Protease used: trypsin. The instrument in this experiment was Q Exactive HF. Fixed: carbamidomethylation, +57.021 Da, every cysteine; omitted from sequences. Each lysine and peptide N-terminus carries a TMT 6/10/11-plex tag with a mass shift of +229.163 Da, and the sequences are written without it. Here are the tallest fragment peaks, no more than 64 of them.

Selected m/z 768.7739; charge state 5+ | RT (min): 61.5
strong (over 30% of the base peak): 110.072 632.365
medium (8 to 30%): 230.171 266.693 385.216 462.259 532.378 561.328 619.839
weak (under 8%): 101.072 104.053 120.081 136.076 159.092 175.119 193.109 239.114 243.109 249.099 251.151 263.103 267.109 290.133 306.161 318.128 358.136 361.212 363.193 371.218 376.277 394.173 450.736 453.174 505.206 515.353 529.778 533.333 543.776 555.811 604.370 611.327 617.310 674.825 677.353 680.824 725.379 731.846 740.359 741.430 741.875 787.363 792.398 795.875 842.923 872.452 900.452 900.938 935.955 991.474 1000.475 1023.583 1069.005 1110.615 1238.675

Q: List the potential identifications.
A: MTVAHMWFDNQIHEADTTEDQSGATFDKR
Reliability: secure, 99%

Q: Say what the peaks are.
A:
  101.07 Imm-Q
  104.05 Imm-M
  110.07 Imm-H
  120.08 Imm-F
  159.09 Imm-W
  175.12 y1
  230.17 cleaved tag
  239.11 HE-CO internal
  243.11 NQ internal
  249.10 HE-H2O internal
  251.15 IH internal
  263.10 FD internal
  266.69 y2²⁺
  267.11 HE internal
  290.13 MW-CO internal
  318.13 MW internal
  358.14 DNQ internal
  361.21 b1
  385.22 b5²⁺
  450.74 b6²⁺
  453.17 HEAD internal
  462.26 b2
  505.21 FDNQ internal
  515.35 y2-NH3
  532.38 y2
  533.33 a3
  543.78 b7²⁺
  555.81 y8²⁺
  561.33 b3
  604.37 a4
  611.33 y9-NH3²⁺
  617.31 b8²⁺
  619.84 y9²⁺
  632.37 b4
  674.83 b9²⁺
  677.35 y10²⁺
  731.85 b10²⁺
  741.88 y11²⁺
  787.36 b11-NH3²⁺
  792.40 y12²⁺
  795.88 b11²⁺
  842.92 y13²⁺
  935.96 y15²⁺
  991.47 y16-H2O²⁺
  1000.48 y16²⁺
  1023.58 y7
  1069.01 y17²⁺
  1110.62 y8
  1238.68 y9

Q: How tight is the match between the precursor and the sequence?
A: Taking 768.7690 as the calculated m/z, the error equals +6.4 ppm.

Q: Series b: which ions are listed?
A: b1, b2, b3, b4, b5, b6, b7, b8, b9, b10 and b11.

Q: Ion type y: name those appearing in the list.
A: y1, y2, y7, y8, y9, y10, y11, y12, y13, y15, y16 and y17.